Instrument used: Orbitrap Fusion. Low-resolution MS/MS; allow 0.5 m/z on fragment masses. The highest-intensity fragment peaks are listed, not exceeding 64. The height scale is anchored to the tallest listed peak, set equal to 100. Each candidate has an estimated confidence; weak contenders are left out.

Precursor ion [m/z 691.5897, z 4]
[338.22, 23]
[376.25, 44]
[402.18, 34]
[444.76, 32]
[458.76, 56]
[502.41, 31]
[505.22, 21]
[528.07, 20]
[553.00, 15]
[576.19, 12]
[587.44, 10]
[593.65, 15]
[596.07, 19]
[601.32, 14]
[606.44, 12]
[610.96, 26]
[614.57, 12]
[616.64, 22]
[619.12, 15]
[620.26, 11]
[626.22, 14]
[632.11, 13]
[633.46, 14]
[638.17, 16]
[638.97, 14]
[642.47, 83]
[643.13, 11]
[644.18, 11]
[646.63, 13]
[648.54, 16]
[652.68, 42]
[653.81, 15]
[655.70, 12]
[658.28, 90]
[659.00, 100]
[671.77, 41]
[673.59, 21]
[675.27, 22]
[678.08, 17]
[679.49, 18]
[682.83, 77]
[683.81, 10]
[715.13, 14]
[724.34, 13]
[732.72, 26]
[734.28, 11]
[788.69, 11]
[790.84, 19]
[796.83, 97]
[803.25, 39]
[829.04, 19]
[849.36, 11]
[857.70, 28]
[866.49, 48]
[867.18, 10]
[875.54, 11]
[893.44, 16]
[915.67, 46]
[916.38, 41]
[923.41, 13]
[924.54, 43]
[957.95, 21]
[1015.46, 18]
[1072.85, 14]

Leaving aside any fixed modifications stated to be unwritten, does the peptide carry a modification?
Yes, list a TMT 6/10/11-plex tag on the N-terminus, oxidation on M4, phosphorylation on S8, a TMT 6/10/11-plex tag on K10 and a TMT 6/10/11-plex tag on K17.

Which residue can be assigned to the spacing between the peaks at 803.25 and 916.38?
They sit 113.13 apart, and that matches leucine or isoleucine (L/I) (residue mass 113.08).

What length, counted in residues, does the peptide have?
Its length is 17 residues.

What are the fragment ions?
376.25	y1
505.22	y2
528.07	b3
601.32	b9-H3PO4++ or y3-H2O
619.12	y3
675.27	b4
732.72	y8++
734.28	y4
803.25	b5
829.04	b10++
849.36	y5
875.54	y11-H3PO4++
893.44	b11++
916.38	b6
924.54	y11++
957.95	b12++
1015.46	b13++
1072.85	b14++

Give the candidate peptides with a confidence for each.
* [+229.1629]-VQAM[+15.9949]QISS[+79.9663]EK[+229.1629]EEDDNEK[+229.1629] - 85%
* [+229.1629]-VQAM[+15.9949]QIS[+79.9663]SEK[+229.1629]EEDDNEK[+229.1629] - 10%
Localization is not certain.

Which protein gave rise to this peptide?
Protein CDV3 homolog (CDV3, Q9UKY7), residues 100 to 116.

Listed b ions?
b3, b4, b5, b6, b10, b11, b12, b13 and b14.